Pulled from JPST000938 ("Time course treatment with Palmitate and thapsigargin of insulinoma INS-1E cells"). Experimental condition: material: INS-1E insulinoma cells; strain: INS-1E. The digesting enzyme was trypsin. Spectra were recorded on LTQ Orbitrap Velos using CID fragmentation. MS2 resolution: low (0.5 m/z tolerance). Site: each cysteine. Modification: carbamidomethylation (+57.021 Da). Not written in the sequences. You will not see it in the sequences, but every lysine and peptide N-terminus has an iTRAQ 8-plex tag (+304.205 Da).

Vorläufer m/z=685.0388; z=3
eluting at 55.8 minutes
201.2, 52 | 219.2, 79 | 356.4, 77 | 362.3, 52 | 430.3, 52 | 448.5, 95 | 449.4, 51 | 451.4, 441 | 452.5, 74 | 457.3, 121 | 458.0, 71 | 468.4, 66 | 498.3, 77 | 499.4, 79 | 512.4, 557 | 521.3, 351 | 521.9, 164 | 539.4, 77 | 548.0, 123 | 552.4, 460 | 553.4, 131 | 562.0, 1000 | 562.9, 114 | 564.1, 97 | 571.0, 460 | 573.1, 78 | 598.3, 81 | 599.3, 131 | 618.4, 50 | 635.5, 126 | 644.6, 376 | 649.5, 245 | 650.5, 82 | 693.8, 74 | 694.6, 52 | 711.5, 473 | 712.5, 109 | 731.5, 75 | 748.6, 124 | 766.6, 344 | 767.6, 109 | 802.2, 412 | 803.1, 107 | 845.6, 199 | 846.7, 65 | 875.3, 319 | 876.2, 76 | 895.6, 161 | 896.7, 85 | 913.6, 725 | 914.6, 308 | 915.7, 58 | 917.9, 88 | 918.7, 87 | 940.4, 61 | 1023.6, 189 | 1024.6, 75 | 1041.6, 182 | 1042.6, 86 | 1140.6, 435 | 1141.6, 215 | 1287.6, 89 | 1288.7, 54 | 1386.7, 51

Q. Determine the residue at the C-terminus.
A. Lysine [K].

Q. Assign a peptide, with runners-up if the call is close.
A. YATGENTVFVDTK
ID confidence: confident, 99%

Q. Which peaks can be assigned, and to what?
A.
451.4	y1+
452.5	y1+ isotope
457.3	y5++
468.4	b1+
512.4	b7-H2O++
521.3	b7++
539.4	b2+
552.4	y2+
553.4	y2+ isotope
562.0	b8-H2O++
571.0	b8++
635.5	b9-H2O++
644.6	b9++
649.5	y3-H2O+
650.5	y3-H2O+ isotope
748.6	y4-H2O+
766.6	y4+
767.6	y4+ isotope
802.2	b12++
895.6	y5-H2O+
896.7	y5-H2O+ isotope
913.6	y5+
914.6	y5+ isotope
1023.6	b7-H2O+
1041.6	b7+
1042.6	b7+ isotope
1140.6	b8+
1141.6	b8+ isotope
1287.6	b9+
1288.7	b9+ isotope
1386.7	b10+

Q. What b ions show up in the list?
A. b1, b2, b7, b8, b9, b10 and b12.

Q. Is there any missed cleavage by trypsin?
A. No missed sites.

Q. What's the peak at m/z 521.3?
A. The identity of the m/z 521.3 peak is b7++: the first 7 residues (YATGENT), charge 2+.

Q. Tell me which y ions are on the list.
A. y1, y2, y4 and y5.